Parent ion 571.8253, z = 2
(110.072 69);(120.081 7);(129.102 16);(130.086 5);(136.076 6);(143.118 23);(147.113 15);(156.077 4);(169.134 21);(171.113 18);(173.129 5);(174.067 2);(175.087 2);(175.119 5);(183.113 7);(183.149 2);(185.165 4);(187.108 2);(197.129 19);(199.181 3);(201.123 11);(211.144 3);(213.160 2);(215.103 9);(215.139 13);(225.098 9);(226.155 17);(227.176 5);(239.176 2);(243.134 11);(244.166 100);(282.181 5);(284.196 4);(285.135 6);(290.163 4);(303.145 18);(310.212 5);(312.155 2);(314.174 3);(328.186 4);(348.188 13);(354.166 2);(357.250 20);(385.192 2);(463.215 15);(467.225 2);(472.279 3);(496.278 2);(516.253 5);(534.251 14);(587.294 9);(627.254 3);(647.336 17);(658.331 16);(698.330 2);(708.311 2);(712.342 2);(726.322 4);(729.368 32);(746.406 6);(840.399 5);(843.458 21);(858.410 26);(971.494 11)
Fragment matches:
y_1-H2O	129.102
y_1-NH3	130.086
y_1	147.113
a_2	173.129
b_2-H2O	183.113
b_2	201.123
b_3-H2O	282.181
internal VIA	284.196
internal PVI	310.212
y_4	348.188
y_5	463.215
internal PVIAN[+0.9840]	496.278
y_6	534.251
y_7	647.336
y_8	746.406
y_9	843.458
Top hit: ISVPVIAN[+0.9840]GGSK - 99%
PTMs: deamidation on N8 | Intensity explained: 23% | Bond coverage: 8 of 11 | From protein: SFRICE_010184 (LOC118273565, A0A2H1WKN8) | Position in protein: 202-213 | Organism: Spodoptera frugiperda | Measured neutral mass: 1141.636 Da | Stretches of unproven order: I1-S2, G9-S11

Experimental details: Species in the dataset: Spodoptera frugiperda and Trichoplusia ni. Recorded for this sample: strain: Sf21; material: cells; extract: tryptic peptides, high pH reversed-phase prefractionated; method: MaxQuant Andromeda peak list, HCD FTMS. Digestion was done with trypsin. Charge deconvolution was applied to those fragments whose charge was readable.